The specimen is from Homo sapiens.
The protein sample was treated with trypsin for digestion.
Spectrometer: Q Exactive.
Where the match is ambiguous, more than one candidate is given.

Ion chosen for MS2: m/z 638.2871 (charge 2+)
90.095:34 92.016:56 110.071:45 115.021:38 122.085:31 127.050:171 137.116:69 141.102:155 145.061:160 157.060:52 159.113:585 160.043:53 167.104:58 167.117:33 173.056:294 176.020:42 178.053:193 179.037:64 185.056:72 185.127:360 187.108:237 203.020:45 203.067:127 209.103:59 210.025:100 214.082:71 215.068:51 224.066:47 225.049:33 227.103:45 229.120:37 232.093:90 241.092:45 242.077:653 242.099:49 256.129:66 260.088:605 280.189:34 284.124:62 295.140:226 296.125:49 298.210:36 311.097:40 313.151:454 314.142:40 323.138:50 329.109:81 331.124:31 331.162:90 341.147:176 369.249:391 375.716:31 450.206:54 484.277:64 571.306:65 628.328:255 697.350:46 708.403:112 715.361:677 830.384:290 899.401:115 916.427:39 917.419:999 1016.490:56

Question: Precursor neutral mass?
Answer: 1274.560 Da, which is the difference m/z − 1.00728 multiplied by 2.

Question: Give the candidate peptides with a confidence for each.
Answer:
#1 GDSVSDSGSDALR[Label:13C(6)15N(4)] | 99%

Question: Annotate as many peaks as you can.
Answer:
145.061 a2
159.113 internal SV-CO
167.117 y1-H2O
173.056 b2
185.056 internal DS-H2O
185.127 y1
187.108 internal SV
203.067 internal DS
232.093 a3
242.077 b3-H2O
260.088 b3
298.210 y2
331.124 internal GSDA
341.147 b4-H2O
369.249 y3
450.206 y9-H2O++
484.277 y4
571.306 y5
628.328 y6
697.350 y7-H2O
715.361 y7
830.384 y8
899.401 y9-H2O
917.419 y9
1016.490 y10

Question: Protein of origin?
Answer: Programmed cell death protein 4 (PDCD4, Q53EL6), residues 74 to 86.

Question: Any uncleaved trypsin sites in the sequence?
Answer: None were missed.

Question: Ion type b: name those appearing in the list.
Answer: b2 and b3.

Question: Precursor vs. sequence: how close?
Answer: From the calculated m/z, 638.2880, an error of -1.4 ppm follows.